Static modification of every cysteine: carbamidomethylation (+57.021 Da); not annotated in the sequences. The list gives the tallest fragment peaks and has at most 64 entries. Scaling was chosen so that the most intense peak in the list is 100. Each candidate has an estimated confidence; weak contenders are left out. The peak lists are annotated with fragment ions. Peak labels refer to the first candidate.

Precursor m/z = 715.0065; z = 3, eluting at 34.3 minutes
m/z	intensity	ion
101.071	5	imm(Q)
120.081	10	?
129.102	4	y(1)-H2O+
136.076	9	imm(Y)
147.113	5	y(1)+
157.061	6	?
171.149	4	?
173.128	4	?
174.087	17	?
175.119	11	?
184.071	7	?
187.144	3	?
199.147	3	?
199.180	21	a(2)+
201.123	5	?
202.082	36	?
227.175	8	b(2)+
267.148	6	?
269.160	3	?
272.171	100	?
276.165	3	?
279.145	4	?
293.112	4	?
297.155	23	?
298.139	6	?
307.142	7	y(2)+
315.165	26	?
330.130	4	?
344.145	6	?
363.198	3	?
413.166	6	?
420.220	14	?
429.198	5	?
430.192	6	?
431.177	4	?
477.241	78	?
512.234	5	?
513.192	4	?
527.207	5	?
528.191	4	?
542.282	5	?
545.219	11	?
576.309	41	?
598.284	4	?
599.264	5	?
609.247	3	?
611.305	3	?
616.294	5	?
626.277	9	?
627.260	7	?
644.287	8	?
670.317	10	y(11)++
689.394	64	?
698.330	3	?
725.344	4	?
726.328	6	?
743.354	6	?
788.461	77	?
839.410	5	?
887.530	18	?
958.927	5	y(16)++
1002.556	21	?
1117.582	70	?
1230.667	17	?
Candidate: LLGYNQDPHEENIEALCK
Reliability: 0.90
Modified residues: only the fixed ones
Formula: C92H143N25O32S
Calculated monoisotopic mass: 2142.0052 Da
Mass error: -3.5 ppm
Intensity explained: 8%
Residues whose order the peaks leave open: G3-D7, P8-L16

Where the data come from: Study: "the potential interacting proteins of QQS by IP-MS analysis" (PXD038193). The sample analysed here came from Arabidopsis thaliana. Conditions of this sample: material: anthers; time: flower stage 12-15; genotype: QQS overexpression (35S:QQS-GFP); extract: anti-GFP immunoprecipitation. For digestion, trypsin was used. Tandem mass spectra were obtained on LTQ by means of HCD fragmentation.